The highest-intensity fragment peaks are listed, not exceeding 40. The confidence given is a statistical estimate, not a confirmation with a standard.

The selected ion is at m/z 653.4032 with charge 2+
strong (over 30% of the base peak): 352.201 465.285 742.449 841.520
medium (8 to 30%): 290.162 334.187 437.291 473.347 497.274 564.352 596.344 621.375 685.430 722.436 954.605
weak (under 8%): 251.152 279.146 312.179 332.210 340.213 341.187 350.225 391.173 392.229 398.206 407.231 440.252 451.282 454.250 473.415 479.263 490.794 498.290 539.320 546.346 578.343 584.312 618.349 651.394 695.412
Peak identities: internal LH at 251.15 | b_3-H2O at 334.19 | internal PDK at 341.19 | b_3 at 352.20 | internal GPDK at 398.21 | a_4 at 437.29 | internal PDKV at 440.25 | b_4 at 465.29 | y_4 at 473.35 | internal PDKVV at 539.32 | b_5-H2O at 546.35 | b_5 at 564.35 | b_6 at 621.38 | y_6 at 685.43 | y_7 at 742.45 | y_8 at 841.52 | y_9 at 954.61
Rank 1: TLHIVGPDKVVK - fairly confident, 90%
Formula: C60H104N16O16
Intensity explained: 73%
Cleavages seen: 5 of 11
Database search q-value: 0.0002
Neutral mass: 1304.792 Da
Stretches of unproven order: T1-H3, P7-D8, K9-K12

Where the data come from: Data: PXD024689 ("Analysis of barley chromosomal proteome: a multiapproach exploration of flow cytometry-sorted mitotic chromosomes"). Origin (species): Hordeum vulgare. Conditions of this sample: strain: Morex. Cleaved with trypsin. Source instrument: maXis.